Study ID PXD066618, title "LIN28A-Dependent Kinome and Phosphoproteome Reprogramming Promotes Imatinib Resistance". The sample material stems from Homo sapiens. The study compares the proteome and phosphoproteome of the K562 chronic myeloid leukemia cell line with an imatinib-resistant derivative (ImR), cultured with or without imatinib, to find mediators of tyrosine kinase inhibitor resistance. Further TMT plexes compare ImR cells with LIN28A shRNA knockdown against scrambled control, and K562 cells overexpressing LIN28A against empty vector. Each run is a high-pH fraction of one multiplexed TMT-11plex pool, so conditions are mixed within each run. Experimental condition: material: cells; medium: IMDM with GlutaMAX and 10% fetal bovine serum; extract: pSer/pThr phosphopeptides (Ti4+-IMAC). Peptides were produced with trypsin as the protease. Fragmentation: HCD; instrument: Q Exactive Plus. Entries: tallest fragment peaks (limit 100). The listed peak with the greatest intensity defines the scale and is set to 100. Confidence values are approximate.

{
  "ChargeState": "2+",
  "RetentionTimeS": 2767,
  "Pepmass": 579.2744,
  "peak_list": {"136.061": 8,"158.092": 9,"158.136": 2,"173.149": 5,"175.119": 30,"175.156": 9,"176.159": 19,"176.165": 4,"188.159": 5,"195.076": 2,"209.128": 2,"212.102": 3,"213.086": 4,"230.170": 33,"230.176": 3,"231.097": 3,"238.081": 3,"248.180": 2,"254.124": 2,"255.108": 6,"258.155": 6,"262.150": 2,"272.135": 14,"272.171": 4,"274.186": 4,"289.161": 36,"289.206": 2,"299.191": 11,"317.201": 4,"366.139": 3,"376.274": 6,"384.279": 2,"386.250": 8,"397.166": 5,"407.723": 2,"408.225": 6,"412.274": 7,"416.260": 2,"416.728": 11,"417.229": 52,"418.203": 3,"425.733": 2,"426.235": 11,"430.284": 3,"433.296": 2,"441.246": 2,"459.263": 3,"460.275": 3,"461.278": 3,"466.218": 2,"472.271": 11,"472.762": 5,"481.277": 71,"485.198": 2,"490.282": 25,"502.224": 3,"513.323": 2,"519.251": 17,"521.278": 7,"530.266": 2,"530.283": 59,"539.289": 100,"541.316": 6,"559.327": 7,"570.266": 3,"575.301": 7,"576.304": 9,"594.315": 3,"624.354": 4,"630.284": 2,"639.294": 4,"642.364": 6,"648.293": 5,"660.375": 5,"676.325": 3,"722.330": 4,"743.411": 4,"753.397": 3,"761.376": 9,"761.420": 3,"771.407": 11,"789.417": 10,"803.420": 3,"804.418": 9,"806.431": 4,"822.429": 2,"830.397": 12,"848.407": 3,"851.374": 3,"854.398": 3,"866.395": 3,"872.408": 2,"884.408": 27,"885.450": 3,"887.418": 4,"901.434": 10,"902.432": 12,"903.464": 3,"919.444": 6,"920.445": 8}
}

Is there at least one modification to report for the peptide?
Yes. On the peptide: a TMT 6/10/11-plex tag on the N-terminus and phosphorylation on S1.

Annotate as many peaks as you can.
y1+ +R 175.119
y2+ +N 289.161
y3+ +E 418.203
y4+ +T 519.251
y5+ +E 648.293
y6+ +L 761.376
b1+ +(tmt)-S(ph) 397.166
b3+ +LE 639.294
y1-NH3+ 158.092
y2-NH3+ 272.135
y4-NH3+ 502.224
y5-H2O+ 630.284
b2-H3PO4+ 412.274
b3-H3PO4+ 541.316
b4-H3PO4+ 642.364
b4-H2O+ 722.330
b5-H3PO4+ 771.407
b5-H2O+ 851.374
b6-H3PO4+ 885.450
prec-H3PO4++ 530.283
prec-H2O++ 570.266
whole tag 230.170

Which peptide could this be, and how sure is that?
(tmt)-S(ph)LETENR (high, 99%)